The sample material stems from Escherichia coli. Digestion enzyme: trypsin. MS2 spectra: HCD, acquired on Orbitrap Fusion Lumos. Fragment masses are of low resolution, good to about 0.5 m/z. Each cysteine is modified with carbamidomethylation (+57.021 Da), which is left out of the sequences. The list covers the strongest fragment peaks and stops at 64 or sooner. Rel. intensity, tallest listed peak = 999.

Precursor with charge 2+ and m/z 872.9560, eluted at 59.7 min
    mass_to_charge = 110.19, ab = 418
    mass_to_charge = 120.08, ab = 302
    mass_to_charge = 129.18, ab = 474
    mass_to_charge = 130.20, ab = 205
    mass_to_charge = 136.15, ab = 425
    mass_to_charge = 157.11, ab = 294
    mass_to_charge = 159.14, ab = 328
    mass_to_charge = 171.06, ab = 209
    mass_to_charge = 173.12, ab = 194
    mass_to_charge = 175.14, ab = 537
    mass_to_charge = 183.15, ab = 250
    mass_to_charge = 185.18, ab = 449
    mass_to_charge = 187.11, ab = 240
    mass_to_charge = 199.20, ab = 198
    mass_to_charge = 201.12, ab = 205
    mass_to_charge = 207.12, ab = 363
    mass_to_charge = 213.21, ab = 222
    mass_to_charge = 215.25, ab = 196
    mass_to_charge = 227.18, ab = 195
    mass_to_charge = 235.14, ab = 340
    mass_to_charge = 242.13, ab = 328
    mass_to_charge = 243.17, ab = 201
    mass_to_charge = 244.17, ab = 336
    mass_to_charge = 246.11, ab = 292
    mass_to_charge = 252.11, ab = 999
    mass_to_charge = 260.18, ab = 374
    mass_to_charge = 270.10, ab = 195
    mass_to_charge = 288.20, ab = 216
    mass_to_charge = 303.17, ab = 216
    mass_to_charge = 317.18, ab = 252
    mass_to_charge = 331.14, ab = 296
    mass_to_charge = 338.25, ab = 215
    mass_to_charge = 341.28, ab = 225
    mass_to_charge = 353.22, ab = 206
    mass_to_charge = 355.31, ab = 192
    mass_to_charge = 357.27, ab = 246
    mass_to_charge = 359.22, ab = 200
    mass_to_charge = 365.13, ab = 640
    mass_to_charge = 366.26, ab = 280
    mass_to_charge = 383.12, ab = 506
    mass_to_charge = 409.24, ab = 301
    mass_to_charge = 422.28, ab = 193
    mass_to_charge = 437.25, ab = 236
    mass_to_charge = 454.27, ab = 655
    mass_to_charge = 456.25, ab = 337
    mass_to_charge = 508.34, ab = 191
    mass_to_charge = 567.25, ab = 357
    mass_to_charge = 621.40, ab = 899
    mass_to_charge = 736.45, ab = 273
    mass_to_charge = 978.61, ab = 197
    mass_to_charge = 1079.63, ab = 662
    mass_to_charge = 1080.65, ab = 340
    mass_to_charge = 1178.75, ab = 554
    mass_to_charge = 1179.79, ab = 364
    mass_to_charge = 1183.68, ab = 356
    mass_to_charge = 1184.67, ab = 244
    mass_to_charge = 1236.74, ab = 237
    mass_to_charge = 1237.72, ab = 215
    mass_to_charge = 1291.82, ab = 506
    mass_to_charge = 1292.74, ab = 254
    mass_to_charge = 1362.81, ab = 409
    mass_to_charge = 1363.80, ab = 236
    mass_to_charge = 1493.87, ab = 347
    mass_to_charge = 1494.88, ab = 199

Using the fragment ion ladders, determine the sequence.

Given a precursor m/z of 872.9560 and a charge of 2+, the neutral mass equals 1743.897 Da.

For the y series, read from the C-terminus and start from water plus a proton (19.018):
y1 175.14: +156.12 = R
y2 338.25: +163.11 = Y
y3 409.24: +70.99 = A
y4 508.34: +99.10 = V
y5 621.40: +113.06 = L/I
y6 736.45: +115.05 = D
y8 978.61: +242.16 = a mass that would fit E + L/I, or K/Q + N
y9 1079.63: +101.02 = T
y10 1178.75: +99.12 = V
y11 1291.82: +113.07 = L/I
y12 1362.81: +70.99 = A
y13 1493.87: +131.06 = M
Final y -> MH+: 251.03 = a mass that would fit H + N

b series, N-terminal end first, starting from the mass of a proton (1.007):
b2 252.11: +251.10 = a mass that would fit H + N
b3 383.12: +131.01 = M
b4 454.27: +71.15 = A
b5 567.25: +112.98 = L/I

That gives [251.10 Da]MALVT[242.16 Da]DLVAYR; these steps do not settle the rest. L stands for leucine or isoleucine, which have the same mass.

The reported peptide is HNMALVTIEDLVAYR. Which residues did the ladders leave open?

The gap of 251.10 is HN, calculated 251.102.
The gap of 242.16 is IE, calculated 242.127.
The peptide's calculated mass is 1743.898 Da.

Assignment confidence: 99%
Identified fragments: imm Y 136.15; y1-H2O 157.11; y1 175.14; b2-NH3 235.14; b2 252.11; y2 338.25; a3 355.31; b3-H2O 365.13; b3 383.12; y3 409.24; b4-NH3 437.25; b4 454.27; y4 508.34; b5 567.25; y5 621.40; y6 736.45; y8 978.61; y9 1079.63; y9 isotope 1080.65; y10 1178.75; y10 isotope 1179.79; y11 1291.82; y11 isotope 1292.74; y12 1362.81; y12 isotope 1363.80; y13 1493.87; y13 isotope 1494.88